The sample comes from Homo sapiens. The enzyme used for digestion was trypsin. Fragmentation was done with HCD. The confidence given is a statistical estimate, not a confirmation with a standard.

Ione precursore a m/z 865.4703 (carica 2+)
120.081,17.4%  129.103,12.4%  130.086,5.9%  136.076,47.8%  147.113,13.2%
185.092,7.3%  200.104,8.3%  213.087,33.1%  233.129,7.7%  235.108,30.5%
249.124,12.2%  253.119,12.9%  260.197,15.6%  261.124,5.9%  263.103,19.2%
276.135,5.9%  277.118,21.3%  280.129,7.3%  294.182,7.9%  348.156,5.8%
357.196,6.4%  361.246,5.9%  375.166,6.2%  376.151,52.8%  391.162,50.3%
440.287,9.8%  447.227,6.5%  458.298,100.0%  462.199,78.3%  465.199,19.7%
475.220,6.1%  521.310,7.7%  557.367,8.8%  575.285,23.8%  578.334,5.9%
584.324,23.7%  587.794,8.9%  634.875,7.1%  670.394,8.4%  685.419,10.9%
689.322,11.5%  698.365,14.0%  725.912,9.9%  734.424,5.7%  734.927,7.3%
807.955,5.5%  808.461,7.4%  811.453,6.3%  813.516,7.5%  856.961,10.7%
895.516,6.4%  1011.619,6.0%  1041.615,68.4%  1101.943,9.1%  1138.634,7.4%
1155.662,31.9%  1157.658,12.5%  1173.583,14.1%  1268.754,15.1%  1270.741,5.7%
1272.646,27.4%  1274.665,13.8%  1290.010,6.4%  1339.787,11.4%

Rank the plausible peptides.
DFQALNPMKQVPTLK
Reliability: 99%

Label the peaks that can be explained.
- 458.298: y4
- 462.199: b4
- 1041.615: y9
- 391.162: b3
- 1155.662: y10
- 235.108: a2
- 1272.646: b11
- 575.285: b5
- 584.324: internal PMKQV
- 263.103: b2
- 120.081: imm F
- 260.197: y2
- 1268.754: y11
- 1173.583: b10
- 147.113: y1
- 129.103: y1-H2O
- 689.322: b6
- 1339.787: y12
- 685.419: y6
- 856.961: precursor-NH3^2
- 725.912: y13-NH3^2
- 440.287: y4-H2O
- 557.367: y5
- 670.394: y12^2
- 200.104: internal QA
- 521.310: y9^2
- 813.516: y7
- 1138.634: y10-NH3
- 808.461: y14^2 M+1
- 734.927: y13^2 M+1
- 634.875: y11^2
- 357.196: internal PMK
- 578.334: y10^2
- 361.246: y3
- 130.086: y1-NH3
- 276.135: internal FQ
- 734.424: y13^2
- 807.955: y14^2

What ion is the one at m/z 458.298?
The ion observed at m/z 458.298 is y4. It represents the last 4 residues (PTLK), charge 1+.

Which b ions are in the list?
b2, b3, b4, b5, b6, b10 and b11.